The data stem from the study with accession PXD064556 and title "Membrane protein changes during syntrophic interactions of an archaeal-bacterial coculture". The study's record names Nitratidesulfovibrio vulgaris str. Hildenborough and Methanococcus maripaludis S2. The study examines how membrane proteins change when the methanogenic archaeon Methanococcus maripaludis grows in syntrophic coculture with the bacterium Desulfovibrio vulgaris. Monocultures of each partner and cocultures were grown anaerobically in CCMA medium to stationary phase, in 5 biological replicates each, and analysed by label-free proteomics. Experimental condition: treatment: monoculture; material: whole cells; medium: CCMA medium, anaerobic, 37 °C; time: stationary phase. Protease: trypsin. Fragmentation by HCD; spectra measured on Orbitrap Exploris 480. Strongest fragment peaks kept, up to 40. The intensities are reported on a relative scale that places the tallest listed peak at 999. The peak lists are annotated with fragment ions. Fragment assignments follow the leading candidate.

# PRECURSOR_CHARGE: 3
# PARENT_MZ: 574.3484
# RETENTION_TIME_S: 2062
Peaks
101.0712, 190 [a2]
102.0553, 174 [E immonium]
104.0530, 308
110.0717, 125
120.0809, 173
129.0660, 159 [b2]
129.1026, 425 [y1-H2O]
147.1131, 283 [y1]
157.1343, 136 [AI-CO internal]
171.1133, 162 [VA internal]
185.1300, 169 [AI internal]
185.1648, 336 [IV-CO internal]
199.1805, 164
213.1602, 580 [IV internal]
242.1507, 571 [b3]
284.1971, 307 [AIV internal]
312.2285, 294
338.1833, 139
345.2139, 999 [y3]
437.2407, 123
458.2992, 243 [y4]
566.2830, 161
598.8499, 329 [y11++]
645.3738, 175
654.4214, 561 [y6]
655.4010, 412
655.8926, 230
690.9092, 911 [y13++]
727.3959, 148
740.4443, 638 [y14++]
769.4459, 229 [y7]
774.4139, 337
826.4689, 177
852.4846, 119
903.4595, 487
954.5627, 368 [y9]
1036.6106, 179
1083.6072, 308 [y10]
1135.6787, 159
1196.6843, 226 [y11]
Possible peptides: {"GAIVALLEGKDPVLPTK": "secure, 99%"}
Calculated mass: 1720.0135 Da | Precursor mass error: +5.7 ppm | Cleavages seen: 11 of 16 | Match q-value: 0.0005 | From protein: F420-non-reducing hydrogenase subunit (vhuG, Q6LWL4) | Residues: 158-174 | Protein's organism: Methanococcus maripaludis